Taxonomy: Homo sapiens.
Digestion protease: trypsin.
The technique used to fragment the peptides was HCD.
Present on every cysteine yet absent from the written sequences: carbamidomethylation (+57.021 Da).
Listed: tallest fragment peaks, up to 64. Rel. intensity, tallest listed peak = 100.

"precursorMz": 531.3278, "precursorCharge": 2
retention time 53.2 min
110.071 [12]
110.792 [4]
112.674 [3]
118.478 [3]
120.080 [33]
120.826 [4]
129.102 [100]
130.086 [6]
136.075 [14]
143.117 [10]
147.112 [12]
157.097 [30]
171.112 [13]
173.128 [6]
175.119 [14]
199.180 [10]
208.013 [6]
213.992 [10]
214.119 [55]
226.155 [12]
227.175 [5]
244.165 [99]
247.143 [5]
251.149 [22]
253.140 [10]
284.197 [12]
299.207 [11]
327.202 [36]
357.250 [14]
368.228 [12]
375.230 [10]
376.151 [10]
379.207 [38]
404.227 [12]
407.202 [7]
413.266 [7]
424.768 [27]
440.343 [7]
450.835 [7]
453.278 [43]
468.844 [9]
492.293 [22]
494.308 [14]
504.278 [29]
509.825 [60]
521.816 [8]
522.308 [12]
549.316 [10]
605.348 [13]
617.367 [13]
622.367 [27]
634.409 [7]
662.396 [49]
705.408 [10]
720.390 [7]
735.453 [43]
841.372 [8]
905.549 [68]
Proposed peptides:
1. (carb)-IGLIQHLPK [almost certain]
Formula: C49H84N14O12; Calculated mass: 1060.6393 Da; Matched intensity: 67%; Cleavages seen: 8 of 8; Protein: RING finger protein 11 (RNF11, Q9Y3C5); Residues: 74-82
Annotation:
imm(H) 110.071
a1 129.102
y1-NH3 130.086
GL-CO internal 143.117
y1 147.112
b1 157.097
GL internal 171.112
LI-CO internal 199.180
b2 214.119
y2-H2O 226.155
LI internal 227.175
y2 244.165
HL internal 251.149
GLI internal 284.197
a3 299.207
b3 327.202
y3 357.250
y6^2+ 368.228
IQH internal 379.207
y7^2+ 424.768
y8^2+ 453.278
LIQH internal 492.293
y4 494.308
y5-NH3 605.348
y5 622.367
b6 705.408
y6 735.453
y8 905.549